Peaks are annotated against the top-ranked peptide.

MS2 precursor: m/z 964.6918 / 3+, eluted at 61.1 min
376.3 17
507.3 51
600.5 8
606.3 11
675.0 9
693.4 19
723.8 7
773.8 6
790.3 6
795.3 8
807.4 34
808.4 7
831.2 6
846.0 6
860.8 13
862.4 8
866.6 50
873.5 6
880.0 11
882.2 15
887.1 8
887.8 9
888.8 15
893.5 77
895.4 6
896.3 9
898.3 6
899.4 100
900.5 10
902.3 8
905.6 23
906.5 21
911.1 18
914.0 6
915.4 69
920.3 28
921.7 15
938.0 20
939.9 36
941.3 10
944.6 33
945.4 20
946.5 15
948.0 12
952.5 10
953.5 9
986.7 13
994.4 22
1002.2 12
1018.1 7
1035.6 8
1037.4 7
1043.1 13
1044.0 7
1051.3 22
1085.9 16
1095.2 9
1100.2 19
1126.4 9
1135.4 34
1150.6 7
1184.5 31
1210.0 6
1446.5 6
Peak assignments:
376.3: y1
507.3: y2
606.3: y3
693.4: y4
807.4: y5
1035.6: y7
1150.6: y8
600.5: b3
882.2: b5
986.7: b13 2+
1043.1: b14 2+
1100.2: b15 2+
790.3: y5-NH3
873.5: y13-H3PO4 2+
938.0: b13-H3PO4 2+
994.4: b14-H3PO4 2+
1051.3: b15-H3PO4 2+
1095.2: b16-H3PO4 2+
1184.5: b17-H2O 2+
1210.0: b18-H3PO4 2+
675.0: y10-H3PO4 2+ or b9-H3PO4 2+
920.3: y6 or b12-H2O 2+
808.4: y5 isotope
Best candidate: [TMT6plex]-RVDS[Phospho]DS[Phospho]DS[Phospho]DS[Phospho]EDDINSVMK[TMT6plex], 0.85
Mods: a TMT 6/10/11-plex tag on the N-terminus, phosphorylation on S4, phosphorylation on S6, phosphorylation on S8, phosphorylation on S10 and a TMT 6/10/11-plex tag on K19
Elemental formula: C97[13C]8H176N26[15N]2O56P4S
Error: -4.5 ppm
Backbone bonds with an ion: 10 of 18
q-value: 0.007
From protein: Nipped-B-like protein (NIPBL, Q6KC79)
Species: Homo sapiens
Observed mass: 2891.054 Da
Residues the ladder does not order: R1-D3, S4-D5, S6-E11

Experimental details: Biological source: Homo sapiens. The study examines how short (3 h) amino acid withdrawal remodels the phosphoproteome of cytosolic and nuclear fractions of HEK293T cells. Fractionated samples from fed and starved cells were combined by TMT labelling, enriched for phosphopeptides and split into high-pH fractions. Recorded for this sample: strain: HEK293T; material: cells; extract: phosphopeptide enrichment (Fe-NTA); fraction: 3. Proteins were cut into peptides with trypsin. Fragmentation: CID; instrument: Orbitrap Fusion Lumos. Expect fragment mass errors of up to 0.5 m/z.